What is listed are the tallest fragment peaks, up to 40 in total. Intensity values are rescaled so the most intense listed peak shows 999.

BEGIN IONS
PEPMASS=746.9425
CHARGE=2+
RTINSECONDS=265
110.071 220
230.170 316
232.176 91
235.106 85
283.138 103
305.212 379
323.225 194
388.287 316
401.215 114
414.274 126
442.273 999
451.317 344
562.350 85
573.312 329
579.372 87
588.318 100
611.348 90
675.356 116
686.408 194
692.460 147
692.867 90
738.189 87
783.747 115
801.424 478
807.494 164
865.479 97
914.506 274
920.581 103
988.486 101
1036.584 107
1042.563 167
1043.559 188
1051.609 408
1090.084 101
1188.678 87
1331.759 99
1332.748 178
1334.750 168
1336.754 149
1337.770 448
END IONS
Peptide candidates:
- (+304.21)-HMLDLQK(+304.21) [99%]
PTMs: a TMTpro tag on the N-terminus and a TMTpro tag on K7; Formula: C54[13C]14H115N13[15N]4O17S; Precursor error: -1.6 ppm; Matched intensity: 57%; Bonds covered: 6 of 6; Protein match: Endophilin-B2 (SH3GLB2, Q9NR46); Position in protein: 270-276; Neutral mass: 1491.870 Da
Peak labels: 110.071 (immonium H), 305.212 (cleaved tag), 401.215 (b4++), 414.274 (a1+), 442.273 (b1+), 451.317 (y1+), 562.350 (y2-NH3+), 573.312 (b2+), 579.372 (y2+), 692.460 (y3+), 801.424 (b4+), 807.494 (y4+), 914.506 (b5+), 920.581 (y5+), 1042.563 (b6+), 1043.559 (b6+ 13C), 1051.609 (y6+)

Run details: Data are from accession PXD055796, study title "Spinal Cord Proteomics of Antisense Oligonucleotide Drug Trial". The biological material was derived from Homo sapiens. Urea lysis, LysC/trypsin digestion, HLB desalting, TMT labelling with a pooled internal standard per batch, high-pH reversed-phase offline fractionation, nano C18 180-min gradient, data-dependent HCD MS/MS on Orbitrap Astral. Conditions of this sample: run type: fraction series; material: spinal cord tissue; extract: high-pH reversed-phase peptide fraction; fraction: 06. Cleavage enzyme: trypsin. MS2 spectra: HCD, acquired on Orbitrap Astral.